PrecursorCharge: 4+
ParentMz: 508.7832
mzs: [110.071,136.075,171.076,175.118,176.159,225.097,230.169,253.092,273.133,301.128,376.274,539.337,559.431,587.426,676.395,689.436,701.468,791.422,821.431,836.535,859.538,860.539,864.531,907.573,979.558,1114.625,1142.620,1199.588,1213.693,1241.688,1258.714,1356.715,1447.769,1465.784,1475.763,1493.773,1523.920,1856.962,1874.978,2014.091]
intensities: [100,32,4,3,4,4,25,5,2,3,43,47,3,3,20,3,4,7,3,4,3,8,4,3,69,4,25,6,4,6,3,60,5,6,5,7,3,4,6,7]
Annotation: 110.07 -> Imm-H | 136.08 -> Imm-Y | 225.10 -> DH-CO internal | 230.17 -> tag ion | 253.09 -> DH internal | 273.13 -> HY-CO internal | 301.13 -> HY internal | 376.27 -> y1 | 539.34 -> y2 | 559.43 -> a1 | 587.43 -> b1 | 676.40 -> y3 | 701.47 -> b2 | 791.42 -> y4 | 836.54 -> a3 | 864.53 -> b3 | 979.56 -> b4 | 1114.63 -> a5 | 1142.62 -> b5 | 1213.69 -> a6 | 1241.69 -> b6 | 1356.72 -> b7 | 1465.78 -> a8 | 1475.76 -> b8-H2O | 1493.77 -> b8
Assignment: (+229.16)-K(+229.16)NYDYVDHYK(+229.16) [0.99]
Modified residues: a TMT 6/10/11-plex tag on the N-terminus, a TMT 6/10/11-plex tag on K1 and a TMT 6/10/11-plex tag on K10 | Elemental formula: C86[13C]12H145N18[15N]3O25 | Theoretical neutral mass: 2031.1034 Da | Error: +0.1 ppm | Backbone bonds with an ion: 9 of 9 | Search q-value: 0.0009 | Precursor neutral mass: 2031.104 Da | Specificity: one end was not made by the enzyme | Order taken from the database: none

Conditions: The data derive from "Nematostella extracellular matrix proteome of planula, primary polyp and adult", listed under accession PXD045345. Sample from Nematostella vectensis. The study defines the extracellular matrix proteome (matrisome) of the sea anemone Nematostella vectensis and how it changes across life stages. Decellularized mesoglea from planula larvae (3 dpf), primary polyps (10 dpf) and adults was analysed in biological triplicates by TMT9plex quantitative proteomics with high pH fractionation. Protease used: trypsin. Instrument used: Q Exactive.